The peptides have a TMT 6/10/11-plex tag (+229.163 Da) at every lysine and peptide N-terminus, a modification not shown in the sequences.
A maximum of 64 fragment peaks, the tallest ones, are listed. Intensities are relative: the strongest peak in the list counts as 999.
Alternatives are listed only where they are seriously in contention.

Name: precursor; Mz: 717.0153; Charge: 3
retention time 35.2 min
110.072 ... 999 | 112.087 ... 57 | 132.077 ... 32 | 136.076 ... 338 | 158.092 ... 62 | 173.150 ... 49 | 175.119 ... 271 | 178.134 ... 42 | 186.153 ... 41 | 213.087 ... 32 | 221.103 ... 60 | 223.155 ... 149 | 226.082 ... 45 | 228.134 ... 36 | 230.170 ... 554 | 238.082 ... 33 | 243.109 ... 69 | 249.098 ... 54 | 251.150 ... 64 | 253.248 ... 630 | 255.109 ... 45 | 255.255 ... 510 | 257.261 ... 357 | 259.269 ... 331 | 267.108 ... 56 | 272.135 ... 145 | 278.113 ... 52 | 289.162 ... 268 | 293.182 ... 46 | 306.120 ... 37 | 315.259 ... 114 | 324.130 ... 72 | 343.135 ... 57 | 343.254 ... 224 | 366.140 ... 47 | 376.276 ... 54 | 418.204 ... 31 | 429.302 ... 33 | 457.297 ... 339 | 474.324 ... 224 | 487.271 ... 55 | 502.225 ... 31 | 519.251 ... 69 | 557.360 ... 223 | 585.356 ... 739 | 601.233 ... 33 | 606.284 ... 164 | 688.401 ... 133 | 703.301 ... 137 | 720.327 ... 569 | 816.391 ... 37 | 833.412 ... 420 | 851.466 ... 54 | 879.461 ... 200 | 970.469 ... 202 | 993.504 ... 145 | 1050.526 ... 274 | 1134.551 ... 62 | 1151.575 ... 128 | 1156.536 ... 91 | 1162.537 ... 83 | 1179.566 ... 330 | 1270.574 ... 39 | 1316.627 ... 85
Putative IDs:
1. INQMYNGEHINSTENR: 99%
Theoretical neutral mass: 2148.0221 Da
Mass error: +0.9 ppm
Explained intensity: 73%
Protein: Glucose-6-phosphate isomerase (KIW84_011990, A0A9D5BGD5)
Peak labels:
mz,ion
110.072,imm. H
112.087,imm. R-NH3
136.076,imm. Y
158.092,y1-NH3
175.119,y1
223.155,HI-CO internal
228.134,IN internal
230.170,whole tag
243.109,NQ internal
249.098,EH-H2O internal
251.150,HI internal
267.108,EH internal
272.135,y2-NH3
278.113,YN internal
289.162,y2
306.120,GEH-H2O internal
315.259,a1
324.130,GEH internal
343.254,b1
418.204,y3
429.302,a2
457.297,b2
502.225,y4-NH3
519.251,y4
557.360,a3
585.356,b3
606.284,y5
703.301,y6-NH3
720.327,y6
816.391,y7-NH3
833.412,y7
851.466,a5
879.461,b5
970.469,y8
993.504,b6
1050.526,b7
1151.575,a8
1156.536,y10
1162.537,b8-NH3
1179.566,b8
1270.574,y11
1316.627,b9

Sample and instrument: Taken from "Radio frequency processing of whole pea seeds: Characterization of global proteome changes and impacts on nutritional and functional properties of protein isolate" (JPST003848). The sample was sourced from Lathyrus oleraceus subsp. oleraceus. Protein isolate from pea seeds, TMT labelling, fractionation into 8 fractions per plex, LC-MS/MS on Q Exactive. Experimental condition: material: seed protein isolate. The peptides come from proteins digested with trypsin. Measurements were performed with Q Exactive as the instrument.